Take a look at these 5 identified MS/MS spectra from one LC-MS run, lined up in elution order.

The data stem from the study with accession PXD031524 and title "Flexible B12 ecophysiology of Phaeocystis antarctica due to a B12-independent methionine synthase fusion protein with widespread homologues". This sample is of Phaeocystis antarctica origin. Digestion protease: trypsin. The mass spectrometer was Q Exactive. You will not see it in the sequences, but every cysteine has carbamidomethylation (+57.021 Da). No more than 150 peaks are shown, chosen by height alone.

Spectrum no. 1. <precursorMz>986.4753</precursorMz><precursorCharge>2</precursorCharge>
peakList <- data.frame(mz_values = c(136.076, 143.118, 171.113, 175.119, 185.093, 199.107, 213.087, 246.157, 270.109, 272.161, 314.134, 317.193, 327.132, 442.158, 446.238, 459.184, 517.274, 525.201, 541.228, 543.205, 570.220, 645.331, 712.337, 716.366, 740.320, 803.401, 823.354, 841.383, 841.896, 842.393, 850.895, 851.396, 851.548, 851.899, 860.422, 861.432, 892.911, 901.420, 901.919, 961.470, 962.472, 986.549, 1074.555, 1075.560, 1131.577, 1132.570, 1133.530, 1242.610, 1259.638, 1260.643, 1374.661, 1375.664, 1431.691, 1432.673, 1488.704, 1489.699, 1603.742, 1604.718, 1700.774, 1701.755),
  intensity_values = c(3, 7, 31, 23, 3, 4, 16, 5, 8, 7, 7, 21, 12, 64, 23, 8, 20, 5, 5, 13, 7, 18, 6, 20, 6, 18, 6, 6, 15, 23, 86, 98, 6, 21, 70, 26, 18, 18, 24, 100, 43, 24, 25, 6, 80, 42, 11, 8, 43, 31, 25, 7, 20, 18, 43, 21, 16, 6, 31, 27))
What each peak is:
mz,ion
143.118,a2
171.113,b2
175.119,y1
185.093,int. PD-28
199.107,int. TP
213.087,int. PD
246.157,y2
270.109,int. PDG
272.161,b3
314.134,int. TPD
317.193,y3
327.132,int. PDGG
442.158,int. PDGGD
446.238,y4
517.274,y5
570.220,int. PDGGDQ
645.331,y6
716.366,y7
803.401,y8
823.354,b9-18
841.896,y18-18(2+)
842.393,y18-18(2+)+i
850.895,y18(2+)
851.396,y18(2+)+i
851.899,y18(2+)+2i
860.422,y9
861.432,y9+i
892.911,y19-17(2+)
901.420,y19(2+)
901.919,y19(2+)+i
961.470,y10
962.472,y10+i
1074.555,y11
1075.560,y11+i
1131.577,y12
1242.610,y13-17
1259.638,y13
1260.643,y13+i
1374.661,y14
1375.664,y14+i
1431.691,y15
1488.704,y16
1489.699,y16+i
1603.742,y17
1700.774,y18
Best candidate: VATPDGGDQGLTGSAQAEAAR
Confidence: 99%
PTMs: none
Calculated mass: 1970.9294 Da
Mass error: +3.4 ppm
Measured neutral mass: 1970.936 Da

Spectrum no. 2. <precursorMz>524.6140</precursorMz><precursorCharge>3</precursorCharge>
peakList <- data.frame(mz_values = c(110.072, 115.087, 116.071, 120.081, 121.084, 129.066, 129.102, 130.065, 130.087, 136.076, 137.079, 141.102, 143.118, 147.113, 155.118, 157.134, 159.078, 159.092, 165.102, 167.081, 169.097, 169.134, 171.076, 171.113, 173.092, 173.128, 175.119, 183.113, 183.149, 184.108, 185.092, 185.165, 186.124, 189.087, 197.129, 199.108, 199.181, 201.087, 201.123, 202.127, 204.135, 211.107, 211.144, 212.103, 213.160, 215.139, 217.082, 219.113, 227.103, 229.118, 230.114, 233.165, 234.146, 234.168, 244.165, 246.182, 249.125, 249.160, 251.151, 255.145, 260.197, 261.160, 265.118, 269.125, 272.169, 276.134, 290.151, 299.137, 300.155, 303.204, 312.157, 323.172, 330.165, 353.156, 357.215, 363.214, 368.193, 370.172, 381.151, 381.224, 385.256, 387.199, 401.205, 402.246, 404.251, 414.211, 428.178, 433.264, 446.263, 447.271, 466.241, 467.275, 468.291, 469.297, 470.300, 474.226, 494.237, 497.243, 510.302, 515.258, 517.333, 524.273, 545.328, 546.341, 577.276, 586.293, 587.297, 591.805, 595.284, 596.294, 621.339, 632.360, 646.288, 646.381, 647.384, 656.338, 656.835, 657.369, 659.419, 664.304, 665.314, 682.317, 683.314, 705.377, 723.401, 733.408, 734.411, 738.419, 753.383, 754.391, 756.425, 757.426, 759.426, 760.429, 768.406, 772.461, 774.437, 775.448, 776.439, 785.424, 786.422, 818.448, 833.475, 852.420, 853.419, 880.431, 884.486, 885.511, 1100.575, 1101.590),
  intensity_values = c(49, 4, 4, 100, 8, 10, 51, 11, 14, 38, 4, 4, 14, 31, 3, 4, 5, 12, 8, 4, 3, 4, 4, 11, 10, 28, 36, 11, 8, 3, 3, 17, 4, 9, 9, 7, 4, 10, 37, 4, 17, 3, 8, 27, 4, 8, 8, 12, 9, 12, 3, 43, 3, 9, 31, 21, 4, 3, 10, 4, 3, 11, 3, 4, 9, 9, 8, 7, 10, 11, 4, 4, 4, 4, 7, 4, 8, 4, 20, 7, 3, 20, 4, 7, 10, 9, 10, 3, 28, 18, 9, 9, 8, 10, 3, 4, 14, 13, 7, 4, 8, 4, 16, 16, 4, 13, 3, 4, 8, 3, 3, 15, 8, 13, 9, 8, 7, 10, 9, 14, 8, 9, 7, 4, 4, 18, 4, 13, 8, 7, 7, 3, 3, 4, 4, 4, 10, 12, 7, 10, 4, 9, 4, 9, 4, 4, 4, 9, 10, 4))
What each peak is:
mz,ion
110.072,immonium H
120.081,immonium F
121.084,immonium F+i
129.102,y1-18
130.087,y1-17
136.076,immonium Y
137.079,immonium Y+i
147.113,y1
233.165,a2
234.168,a2+i
244.165,y2
261.160,b2
299.137,int. PNS
363.214,y3-18
381.224,y3
414.211,int. YLH
428.178,int. PNSE
656.338,y11(2+)
656.835,y11(2+)+i
657.369,y5
768.406,y6-17
785.424,y6
786.422,y6+i
884.486,y7
1100.575,y9
Best candidate: IFPNSEVQYLHPK
Confidence: 99%
PTMs: none
Calculated mass: 1570.8144 Da
Mass error: +3.7 ppm
Measured neutral mass: 1570.820 Da
Likely also present: DGAHLTSLGATVAEVK (3+, m/z 523.62): y2 246.182, b4 381.151, y4 446.263, b5 494.237, y5 545.328, b6 595.284, y6 646.381, b7 682.317, y8 774.437, b9 852.420

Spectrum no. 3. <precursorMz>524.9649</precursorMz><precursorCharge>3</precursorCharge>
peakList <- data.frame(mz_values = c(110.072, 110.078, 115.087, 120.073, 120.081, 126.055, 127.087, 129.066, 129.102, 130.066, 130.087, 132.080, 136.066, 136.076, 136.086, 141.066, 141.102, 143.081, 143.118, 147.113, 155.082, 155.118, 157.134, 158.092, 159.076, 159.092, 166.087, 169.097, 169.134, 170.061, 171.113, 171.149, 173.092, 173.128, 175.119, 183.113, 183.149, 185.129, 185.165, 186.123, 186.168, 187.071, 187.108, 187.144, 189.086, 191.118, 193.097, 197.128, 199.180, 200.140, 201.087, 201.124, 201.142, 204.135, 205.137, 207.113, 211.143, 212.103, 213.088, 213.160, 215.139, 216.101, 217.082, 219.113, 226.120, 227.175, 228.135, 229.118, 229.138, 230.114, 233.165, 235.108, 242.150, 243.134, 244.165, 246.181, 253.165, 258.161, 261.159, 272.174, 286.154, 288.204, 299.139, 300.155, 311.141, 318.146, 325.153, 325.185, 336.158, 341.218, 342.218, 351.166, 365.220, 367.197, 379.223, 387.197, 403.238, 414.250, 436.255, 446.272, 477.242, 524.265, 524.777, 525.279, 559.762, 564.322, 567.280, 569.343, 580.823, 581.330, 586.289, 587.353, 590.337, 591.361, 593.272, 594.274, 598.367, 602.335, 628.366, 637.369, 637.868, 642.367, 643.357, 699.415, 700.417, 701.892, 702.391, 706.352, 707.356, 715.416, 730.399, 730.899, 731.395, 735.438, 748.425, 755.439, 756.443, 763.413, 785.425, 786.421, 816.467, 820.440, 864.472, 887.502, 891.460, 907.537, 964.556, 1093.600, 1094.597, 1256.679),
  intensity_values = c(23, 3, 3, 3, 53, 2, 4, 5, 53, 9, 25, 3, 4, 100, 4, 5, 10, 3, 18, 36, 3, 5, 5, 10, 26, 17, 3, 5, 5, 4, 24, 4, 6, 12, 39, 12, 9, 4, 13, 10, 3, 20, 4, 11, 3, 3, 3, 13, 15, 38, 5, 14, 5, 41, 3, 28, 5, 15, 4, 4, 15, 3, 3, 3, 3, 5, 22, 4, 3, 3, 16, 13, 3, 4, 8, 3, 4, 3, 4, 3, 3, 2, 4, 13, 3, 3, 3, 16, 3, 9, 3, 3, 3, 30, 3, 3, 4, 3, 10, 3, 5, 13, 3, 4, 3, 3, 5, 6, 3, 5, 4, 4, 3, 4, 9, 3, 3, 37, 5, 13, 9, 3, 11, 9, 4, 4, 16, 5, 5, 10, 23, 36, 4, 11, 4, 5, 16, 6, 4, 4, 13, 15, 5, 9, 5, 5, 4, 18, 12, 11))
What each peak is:
mz,ion
129.102,y1-18
130.087,y1-17
136.076,immonium Y
143.118,a2
147.113,y1
171.113,b2
186.123,y2-18
187.108,y2-17
204.135,y2
205.137,y2+i
300.155,b3
325.185,int. PLN
367.197,y3
567.280,y5
580.823,y10(2+)
628.366,y11-18(2+)
637.369,y11(2+)
637.868,y11(2+)+i
701.892,y12(2+)
730.399,y13(2+)
730.899,y13(2+)+i
731.395,y13(2+)+2i
891.460,y8
Best candidate: LGEILRPLNAEYGK
Confidence: 99%
PTMs: none
Calculated mass: 1571.8671 Da
Mass error: +3.6 ppm
Measured neutral mass: 1571.873 Da

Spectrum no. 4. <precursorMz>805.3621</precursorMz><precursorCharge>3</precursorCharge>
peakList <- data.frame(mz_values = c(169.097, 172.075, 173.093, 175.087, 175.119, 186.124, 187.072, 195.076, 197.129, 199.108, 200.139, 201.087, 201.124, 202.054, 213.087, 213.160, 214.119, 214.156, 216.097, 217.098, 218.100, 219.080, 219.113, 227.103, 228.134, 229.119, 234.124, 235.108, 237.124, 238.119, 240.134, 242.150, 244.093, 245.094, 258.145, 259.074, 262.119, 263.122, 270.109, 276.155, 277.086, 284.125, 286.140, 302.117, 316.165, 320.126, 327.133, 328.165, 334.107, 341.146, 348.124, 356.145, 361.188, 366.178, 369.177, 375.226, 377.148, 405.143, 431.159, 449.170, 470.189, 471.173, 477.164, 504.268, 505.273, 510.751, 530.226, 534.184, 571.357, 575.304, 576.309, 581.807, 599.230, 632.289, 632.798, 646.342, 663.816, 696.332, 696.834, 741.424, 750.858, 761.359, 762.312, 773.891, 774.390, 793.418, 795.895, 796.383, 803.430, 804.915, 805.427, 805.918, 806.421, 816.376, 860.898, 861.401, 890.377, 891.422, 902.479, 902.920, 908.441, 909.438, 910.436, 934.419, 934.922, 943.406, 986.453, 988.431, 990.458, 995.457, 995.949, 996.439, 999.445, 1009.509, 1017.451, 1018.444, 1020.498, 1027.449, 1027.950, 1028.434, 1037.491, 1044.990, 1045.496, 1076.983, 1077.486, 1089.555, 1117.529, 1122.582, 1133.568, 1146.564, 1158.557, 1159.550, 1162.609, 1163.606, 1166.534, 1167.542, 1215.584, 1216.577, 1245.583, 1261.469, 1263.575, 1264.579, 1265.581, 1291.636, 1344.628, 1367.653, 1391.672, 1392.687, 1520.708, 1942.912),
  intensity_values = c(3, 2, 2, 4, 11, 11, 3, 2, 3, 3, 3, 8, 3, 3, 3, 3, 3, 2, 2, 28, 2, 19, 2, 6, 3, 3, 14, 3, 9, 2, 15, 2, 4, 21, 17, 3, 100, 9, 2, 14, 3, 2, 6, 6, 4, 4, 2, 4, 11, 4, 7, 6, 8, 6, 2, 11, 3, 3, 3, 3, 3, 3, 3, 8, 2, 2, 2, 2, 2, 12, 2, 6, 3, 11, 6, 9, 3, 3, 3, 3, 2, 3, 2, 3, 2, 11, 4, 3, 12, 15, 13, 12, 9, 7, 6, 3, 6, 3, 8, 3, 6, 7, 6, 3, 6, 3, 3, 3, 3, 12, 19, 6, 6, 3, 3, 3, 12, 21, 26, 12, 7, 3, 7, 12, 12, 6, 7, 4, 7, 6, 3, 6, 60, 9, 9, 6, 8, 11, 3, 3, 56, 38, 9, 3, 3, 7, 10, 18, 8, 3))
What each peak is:
mz,ion
173.093,int. AE-28
186.124,int. NV-28
187.072,int. GE
199.108,int. PE-28
201.087,int. AE
201.124,int. EV-28
214.119,int. NV
219.080,int. M[+15.9949]A
219.113,int. FA
227.103,int. PE
229.119,int. EV
234.124,a2
245.094,b2-17
258.145,y2-18
259.074,int. EM[+15.9949]-18
262.119,b2
263.122,b2+i
276.155,y2
277.086,int. EM[+15.9949]
286.140,int. VGE
334.107,int. GEM[+15.9949]
348.124,int. EM[+15.9949]A
356.145,int. PEE
361.188,b3
375.226,y3
405.143,int. GEM[+15.9949]A
471.173,int. PEED
477.164,int. EM[+15.9949]AE
504.268,y4
505.273,y4+i
530.226,b5-17
575.304,y5
576.309,y5+i
632.289,y11(2+)
646.342,y6
696.332,y12(2+)
696.834,y12(2+)+i
793.418,y7
816.376,y14-18(2+)
860.898,y15(2+)
861.401,y15(2+)+i
891.422,y8-17
908.441,y8
934.419,y16(2+)
934.922,y16(2+)+i
995.457,y18-64(2+)
1018.444,y18-18(2+)
1027.449,y18(2+)
1027.950,y18(2+)+i
1037.491,y9
1044.990,y19-64(2+)
1076.983,y19(2+)
1077.486,y19(2+)+i
1166.534,y10
1167.542,y10+i
1245.583,y11-18
1263.575,y11
1264.579,y11+i
1265.581,y11+2i
1391.672,y12
1520.708,y13
Best candidate: FNVGEM[+15.9949]AEEKPEEDFAAEVEK
Confidence: 99%
PTMs: oxidation on M6
Calculated mass: 2413.0631 Da
Mass error: +0.6 ppm
Measured neutral mass: 2413.064 Da

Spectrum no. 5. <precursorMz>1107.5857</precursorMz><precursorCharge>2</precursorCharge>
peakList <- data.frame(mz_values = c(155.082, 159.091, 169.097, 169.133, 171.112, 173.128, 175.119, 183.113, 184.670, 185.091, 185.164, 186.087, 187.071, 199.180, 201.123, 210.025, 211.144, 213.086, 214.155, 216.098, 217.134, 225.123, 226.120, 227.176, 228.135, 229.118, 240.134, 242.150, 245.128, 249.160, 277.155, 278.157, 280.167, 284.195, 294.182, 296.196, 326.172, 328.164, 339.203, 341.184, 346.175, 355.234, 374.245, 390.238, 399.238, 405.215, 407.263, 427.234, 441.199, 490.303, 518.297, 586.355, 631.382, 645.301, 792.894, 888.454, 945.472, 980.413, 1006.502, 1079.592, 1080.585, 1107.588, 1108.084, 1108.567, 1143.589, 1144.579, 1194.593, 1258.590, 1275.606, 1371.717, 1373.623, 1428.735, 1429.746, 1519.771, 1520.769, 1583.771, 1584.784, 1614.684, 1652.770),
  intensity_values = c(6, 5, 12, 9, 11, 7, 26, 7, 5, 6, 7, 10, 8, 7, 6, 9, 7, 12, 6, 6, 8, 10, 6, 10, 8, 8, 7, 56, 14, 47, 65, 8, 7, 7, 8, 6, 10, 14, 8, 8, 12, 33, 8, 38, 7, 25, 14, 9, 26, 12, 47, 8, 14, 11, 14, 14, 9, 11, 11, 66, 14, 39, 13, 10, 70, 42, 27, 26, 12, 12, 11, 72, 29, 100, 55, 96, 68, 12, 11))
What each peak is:
mz,ion
175.119,y1
226.120,int. GPA
240.134,int. PAA
242.150,int. AAV
249.160,a2
277.155,b2
278.157,b2+i
284.195,int. AVL
326.172,int. PLD
339.203,int. QLP
355.234,int. LLQ
390.238,b3
441.199,int. PLDD
490.303,a4
518.297,b4
631.382,b5
888.454,y8
945.472,y9
1143.589,y11
1258.590,y12
1373.623,y13
1519.771,y15-64
1520.769,y15-64+i
1583.771,y15
1584.784,y15+i
Best candidate: YLLQLPLDDPTGPAAVLM[+15.9949]DR
Confidence: 99%
PTMs: oxidation on M18
Calculated mass: 2213.1402 Da
Mass error: +7.5 ppm
Measured neutral mass: 2213.157 Da